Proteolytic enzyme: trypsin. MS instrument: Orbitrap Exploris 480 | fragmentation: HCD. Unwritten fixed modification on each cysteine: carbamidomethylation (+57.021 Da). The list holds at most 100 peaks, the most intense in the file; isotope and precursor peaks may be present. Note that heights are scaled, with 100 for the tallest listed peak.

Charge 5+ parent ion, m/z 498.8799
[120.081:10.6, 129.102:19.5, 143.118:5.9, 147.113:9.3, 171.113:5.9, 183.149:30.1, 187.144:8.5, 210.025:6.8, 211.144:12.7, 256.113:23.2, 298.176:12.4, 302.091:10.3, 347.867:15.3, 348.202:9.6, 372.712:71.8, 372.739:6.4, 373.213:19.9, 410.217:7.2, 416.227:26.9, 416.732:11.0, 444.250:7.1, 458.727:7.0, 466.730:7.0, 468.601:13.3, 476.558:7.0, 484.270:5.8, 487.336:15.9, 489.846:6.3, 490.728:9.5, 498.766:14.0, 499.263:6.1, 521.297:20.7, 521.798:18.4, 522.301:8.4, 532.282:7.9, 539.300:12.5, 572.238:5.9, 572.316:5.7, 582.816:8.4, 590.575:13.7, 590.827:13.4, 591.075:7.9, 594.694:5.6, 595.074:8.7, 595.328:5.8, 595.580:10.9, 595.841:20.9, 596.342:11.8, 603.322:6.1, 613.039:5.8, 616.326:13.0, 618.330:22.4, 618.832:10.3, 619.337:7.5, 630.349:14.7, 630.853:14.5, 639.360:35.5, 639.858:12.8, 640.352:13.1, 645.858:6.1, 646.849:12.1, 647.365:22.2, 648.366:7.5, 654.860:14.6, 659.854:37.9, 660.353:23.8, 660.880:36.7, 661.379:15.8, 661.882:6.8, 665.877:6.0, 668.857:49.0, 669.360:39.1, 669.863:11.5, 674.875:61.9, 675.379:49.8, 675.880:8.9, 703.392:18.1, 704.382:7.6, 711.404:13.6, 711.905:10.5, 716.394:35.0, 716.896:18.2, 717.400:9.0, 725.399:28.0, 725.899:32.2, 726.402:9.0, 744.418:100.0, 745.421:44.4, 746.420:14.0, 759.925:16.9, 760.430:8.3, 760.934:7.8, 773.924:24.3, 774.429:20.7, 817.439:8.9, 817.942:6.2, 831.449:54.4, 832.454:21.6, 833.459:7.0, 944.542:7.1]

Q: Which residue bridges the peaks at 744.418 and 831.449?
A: Gap of 87.031 observed, consistent with residue mass 87.032 for serine (S).

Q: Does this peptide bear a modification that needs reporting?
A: No, none to report.

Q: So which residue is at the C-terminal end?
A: Lysine, K.

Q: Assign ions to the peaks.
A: 147.113 -> y1, 487.336 -> y4, 647.365 -> y5, 744.418 -> y6, 372.712 -> y6 2+, 831.449 -> y7, 416.227 -> y7 2+, 944.542 -> y8, 521.297 -> y9 2+, 347.867 -> y9 3+, 171.113 -> b2, 595.841 -> b11 2+, 639.360 -> b12 2+, 674.875 -> b13 2+, 725.399 -> b14 2+, 773.924 -> b15 2+, 129.102 -> y1-H2O, 716.394 -> b14-H2O 2+, 143.118 -> a2, 183.149 -> internal PL-CO, 211.144 -> internal PL, 298.176 -> internal PLS, 348.202 -> y9 3+ iso1, 373.213 -> y6 2+ iso1, 416.732 -> y7 2+ iso1, 521.798 -> y9 2+ iso1, 522.301 -> y9 2+ iso2, 596.342 -> b11 2+ iso1, 639.858 -> b12 2+ iso1, 648.366 -> y5 iso1, 675.379 -> b13 2+ iso1, 675.880 -> b13 2+ iso2, 716.896 -> b14-H2O 2+ iso1, 717.400 -> b14-H2O 2+ iso2, 725.899 -> b14 2+ iso1, 726.402 -> b14 2+ iso2, 745.421 -> y6 iso1, 746.420 -> y6 iso2, 774.429 -> b15 2+ iso1, 832.454 -> y7 iso1, 833.459 -> y7 iso2

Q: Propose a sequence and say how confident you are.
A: LGTIHRARLGDSATPLSPCLRAK - 0.99

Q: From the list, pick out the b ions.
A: b2, b11, b12, b13, b14 and b15.

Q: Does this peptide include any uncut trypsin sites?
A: No cut occurred after R6, R8 and R21, so the count is 3.

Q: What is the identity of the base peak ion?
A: The ion at m/z 744.418 is y6, corresponding to the last 6 residues (PCLRAK), charge 1+.

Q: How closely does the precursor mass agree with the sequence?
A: Calculated m/z 498.8803 implies an error of -0.7 ppm.